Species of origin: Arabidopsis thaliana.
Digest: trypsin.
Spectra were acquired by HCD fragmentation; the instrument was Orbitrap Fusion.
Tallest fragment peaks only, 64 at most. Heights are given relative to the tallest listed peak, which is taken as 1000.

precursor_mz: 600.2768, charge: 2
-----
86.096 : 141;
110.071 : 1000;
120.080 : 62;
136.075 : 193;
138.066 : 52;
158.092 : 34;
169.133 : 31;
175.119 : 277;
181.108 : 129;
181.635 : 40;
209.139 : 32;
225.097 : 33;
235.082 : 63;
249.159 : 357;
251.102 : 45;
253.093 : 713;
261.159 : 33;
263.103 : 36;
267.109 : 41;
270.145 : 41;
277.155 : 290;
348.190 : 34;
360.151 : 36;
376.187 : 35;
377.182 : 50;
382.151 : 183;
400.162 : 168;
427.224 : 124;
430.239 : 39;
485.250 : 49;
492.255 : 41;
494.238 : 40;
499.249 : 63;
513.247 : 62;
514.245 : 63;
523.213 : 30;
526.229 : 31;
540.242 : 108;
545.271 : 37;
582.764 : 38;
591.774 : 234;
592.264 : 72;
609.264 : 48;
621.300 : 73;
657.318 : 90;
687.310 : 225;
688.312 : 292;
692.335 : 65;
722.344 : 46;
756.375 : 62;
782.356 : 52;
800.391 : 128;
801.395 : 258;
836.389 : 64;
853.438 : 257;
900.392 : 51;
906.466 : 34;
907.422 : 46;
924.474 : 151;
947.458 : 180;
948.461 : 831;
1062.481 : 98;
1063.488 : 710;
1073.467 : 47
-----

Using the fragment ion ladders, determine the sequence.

The neutral mass of the precursor (m/z 600.2768, 2+) is 1198.539 Da.

y series, read from the C-terminus, beginning at water plus a proton (19.018):
y1 175.119: +156.101 = R
y3 377.182: +202.063 = maybe A + M, or C + V, or D + S; order not shown
y4 540.242: +163.060 = Y
y5 687.310: +147.068 = F
y6 800.391: +113.081 = L/I
y7 947.458: +147.067 = F
y8 1062.481: +115.023 = D
MH+ exceeds the last y ion by 137.07, corresponding to H

Beginning at a proton (1.007), read the b ions from the N-terminus:
b2 253.093: +252.086 = maybe D + H; order not shown
b3 400.162: +147.069 = F
b4 513.247: +113.085 = L/I

Result: HDFLFY[202.063]R, incomplete where a mass is shown. I and L are not distinguished.

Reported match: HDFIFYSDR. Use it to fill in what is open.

202.063 Da is SD, whose residues add up to 202.059.
Whole peptide: calculated 1198.541 Da, measured 1198.539.

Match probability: 99%
Labelled peaks:
| m/z | ion |
|---|---|
| 110.071 | immonium H |
| 253.093 | b2 |
| 175.119 | y1 |
| 591.774 | parent-NH3(2+) |
| 687.310 | y5 |
| 136.075 | immonium Y |
| 382.151 | b3-H2O |
| 947.458 | y7 |
| 400.162 | b3 |
| 86.096 | immonium L/I |
| 800.391 | y6 |
| 540.242 | y4 |
| 1062.481 | y8 |
| 235.082 | b2-H2O |
| 513.247 | b4 |
| 120.080 | immonium F |
| 377.182 | y3 |
| 485.250 | a4 |
| 251.102 | int(YS) |
| 360.151 | y3-NH3 |
| 263.103 | int(DF) |
| 376.187 | int(DFI) |
| 158.092 | y1-NH3 |
| 225.097 | a2 |
| 261.159 | int(FI) |
| 523.213 | y4-NH3 |